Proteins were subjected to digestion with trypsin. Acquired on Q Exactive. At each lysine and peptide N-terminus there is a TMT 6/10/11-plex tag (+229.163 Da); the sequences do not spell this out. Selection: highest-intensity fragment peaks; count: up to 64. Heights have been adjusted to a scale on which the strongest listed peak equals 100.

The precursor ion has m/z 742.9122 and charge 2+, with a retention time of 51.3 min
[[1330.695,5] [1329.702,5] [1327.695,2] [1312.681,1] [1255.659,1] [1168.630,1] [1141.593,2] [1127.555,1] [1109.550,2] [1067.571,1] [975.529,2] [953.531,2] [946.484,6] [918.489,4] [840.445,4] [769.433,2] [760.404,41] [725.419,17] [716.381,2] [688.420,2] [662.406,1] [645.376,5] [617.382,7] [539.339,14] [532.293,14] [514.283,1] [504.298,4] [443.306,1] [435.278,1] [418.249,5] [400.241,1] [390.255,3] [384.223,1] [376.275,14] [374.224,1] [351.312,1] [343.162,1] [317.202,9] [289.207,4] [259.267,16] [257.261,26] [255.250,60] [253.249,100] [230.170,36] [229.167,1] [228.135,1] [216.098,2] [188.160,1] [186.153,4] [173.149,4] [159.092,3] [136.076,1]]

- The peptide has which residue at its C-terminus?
  K = lysine.

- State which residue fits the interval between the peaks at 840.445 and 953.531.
  Subtraction gives 113.086, which matches the residue mass of leucine or isoleucine (L/I) (113.084).

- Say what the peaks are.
  y1 +K (376.275) | y2 +Y (539.339) | y3 +W (725.419) | y4 +D (840.445) | y5 +L (953.531) | y6 +N (1067.571) | y7 +T (1168.630) | b1 +S (317.202) | b2 +T (418.249) | b3 +N (532.293) | b4 +L (645.376) | b5 +D (760.404) | b6 +W (946.484) | b7 +Y (1109.550) | b2-H2O (400.241) | b3-H2O (514.283) | a1 (289.207) | a2 (390.255) | a3 (504.298) | a4 (617.382) | a6 (918.489) | int. NLD (343.162) | Y immonium (136.076) | W immonium (159.092) | cleaved tag (230.170)

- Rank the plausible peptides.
  STNLDWYK (0.99)

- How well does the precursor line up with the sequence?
  The expected m/z is 742.9111, making the error +1.5 ppm.

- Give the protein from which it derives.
  Elongation factor 1-alpha (Q41011, Pisum sativum), residues 205 to 212 (other genes whose proteins hold it: 10).

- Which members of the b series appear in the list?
  b1, b2, b3, b4, b5, b6 and b7.

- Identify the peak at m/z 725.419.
  m/z 725.419: y3, the last 3 residues (WYK), charge 1+.